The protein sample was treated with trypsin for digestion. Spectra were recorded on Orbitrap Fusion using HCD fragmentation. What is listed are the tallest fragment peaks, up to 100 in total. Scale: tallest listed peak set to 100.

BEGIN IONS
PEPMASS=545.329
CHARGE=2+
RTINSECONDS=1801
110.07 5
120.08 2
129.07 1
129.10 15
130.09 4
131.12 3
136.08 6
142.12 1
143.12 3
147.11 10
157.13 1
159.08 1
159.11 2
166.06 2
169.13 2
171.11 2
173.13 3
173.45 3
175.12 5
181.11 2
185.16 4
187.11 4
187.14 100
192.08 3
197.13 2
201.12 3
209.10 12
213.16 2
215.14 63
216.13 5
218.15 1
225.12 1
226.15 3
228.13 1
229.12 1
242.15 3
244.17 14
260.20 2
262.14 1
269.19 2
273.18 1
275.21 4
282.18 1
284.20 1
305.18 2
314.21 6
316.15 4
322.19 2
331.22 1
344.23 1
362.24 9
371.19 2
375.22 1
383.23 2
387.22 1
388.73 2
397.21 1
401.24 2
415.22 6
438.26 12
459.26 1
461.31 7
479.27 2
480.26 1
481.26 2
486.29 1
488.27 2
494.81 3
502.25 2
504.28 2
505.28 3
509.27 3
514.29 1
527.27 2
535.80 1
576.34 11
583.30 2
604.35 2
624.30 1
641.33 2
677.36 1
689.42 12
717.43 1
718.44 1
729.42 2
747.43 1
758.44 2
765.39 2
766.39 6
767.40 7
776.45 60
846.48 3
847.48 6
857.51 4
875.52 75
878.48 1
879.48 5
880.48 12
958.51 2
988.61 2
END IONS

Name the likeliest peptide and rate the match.
TLVSIDVSKK
Match probability: 99%
Runners-up: none

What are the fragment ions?
y1	147.11
y2	275.21
y3	362.24
y4	461.31
y5	576.34
y6	689.42
y7	776.45
y7++	388.73
y8	875.52
y8++	438.26
y9	988.61
y9++	494.81
b2	215.14
b3	314.21
b4	401.24
y1-H2O	129.10
y1-NH3	130.09
y3-H2O	344.23
y7-H2O	758.44
y8-H2O	857.51
y9-NH3++	486.29
b2-H2O	197.13
b4-H2O	383.23
a2	187.14
int. VS-CO	159.11
int. SI-CO	173.13
int. LV-CO	185.16
int. VS	187.11
int. SI	201.12
int. LV	213.16
int. SK	216.13
int. ID	229.12
int. SID	316.15
int. VSID	415.22

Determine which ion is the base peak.
The signal at m/z 187.14 corresponds to a2, namely the first 2 residues (TL), charge 1+, minus CO.